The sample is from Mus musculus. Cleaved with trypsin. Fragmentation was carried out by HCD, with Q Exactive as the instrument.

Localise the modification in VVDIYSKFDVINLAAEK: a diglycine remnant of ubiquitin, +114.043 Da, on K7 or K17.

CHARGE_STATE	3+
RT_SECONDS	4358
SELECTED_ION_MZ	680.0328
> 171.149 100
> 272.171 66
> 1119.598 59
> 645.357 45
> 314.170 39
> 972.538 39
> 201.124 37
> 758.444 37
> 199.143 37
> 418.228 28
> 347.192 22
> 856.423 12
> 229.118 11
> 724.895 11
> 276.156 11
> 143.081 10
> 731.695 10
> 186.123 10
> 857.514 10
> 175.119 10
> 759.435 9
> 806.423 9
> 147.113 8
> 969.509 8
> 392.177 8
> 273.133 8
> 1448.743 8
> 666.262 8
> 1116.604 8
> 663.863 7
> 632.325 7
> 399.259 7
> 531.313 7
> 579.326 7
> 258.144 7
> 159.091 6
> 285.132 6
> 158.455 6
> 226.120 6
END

Ion evidence (y7 at 758.444, y9 at 972.538 and y10 at 1119.598) fits K7, not K17. Result: site K7, VVDIYSK[GG]FDVINLAAEK.

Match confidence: very strong
Interpreted peaks: y1 (147.113); y2 (276.156); y3 (347.192); y4 (418.228); y5 (531.313); y6 (645.357); y7 (758.444); y8 (857.514); y9 (972.538); y10 (1119.598); y12²⁺ (724.895); y13²⁺ (806.423); b2 (199.143); b3 (314.170); y2-H2O (258.144); b10-NH3²⁺ (632.325); a2 (171.149); AA internal (143.081); DI-CO internal (201.124); DI internal (229.118)